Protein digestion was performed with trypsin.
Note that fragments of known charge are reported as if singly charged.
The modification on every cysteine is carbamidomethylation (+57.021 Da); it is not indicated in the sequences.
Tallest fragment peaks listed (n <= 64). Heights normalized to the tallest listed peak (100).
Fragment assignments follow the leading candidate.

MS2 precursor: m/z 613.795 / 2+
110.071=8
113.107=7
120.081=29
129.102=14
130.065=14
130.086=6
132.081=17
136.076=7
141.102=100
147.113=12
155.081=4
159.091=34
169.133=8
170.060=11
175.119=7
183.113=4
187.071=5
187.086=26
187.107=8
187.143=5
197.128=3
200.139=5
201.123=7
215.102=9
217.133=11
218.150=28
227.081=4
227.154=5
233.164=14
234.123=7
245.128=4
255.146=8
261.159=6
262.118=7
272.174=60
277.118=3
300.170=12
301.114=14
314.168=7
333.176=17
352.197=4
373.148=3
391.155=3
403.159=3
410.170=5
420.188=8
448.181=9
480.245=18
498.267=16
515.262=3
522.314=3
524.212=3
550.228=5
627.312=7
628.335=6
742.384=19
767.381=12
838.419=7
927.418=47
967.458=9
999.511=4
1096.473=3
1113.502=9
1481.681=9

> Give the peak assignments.
120.081 → imm(F)
129.102 → y1-H2O
130.086 → y1-NH3
147.113 → y1
159.091 → imm(W)
200.139 → y2-H2O
201.123 → y2-NH3
218.150 → y2
272.174 → a2
300.170 → b2
301.114 → int GEN
333.176 → y3
373.148 → int WGE
410.170 → int FFN(deam)
448.181 → int GENF
480.245 → y4
524.212 → int NFFN(deam)
627.312 → y5
927.418 → y8
1096.473 → y9-NH3
1113.502 → y9

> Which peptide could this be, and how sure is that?
LWGENFFN(deam)AK (confident)

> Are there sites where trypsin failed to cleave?
No site was missed.

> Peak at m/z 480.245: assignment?
Ion: y4. m/z: 480.245. Corresponds to the last 4 residues (FNAK), charge 1+.

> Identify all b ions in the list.
b2.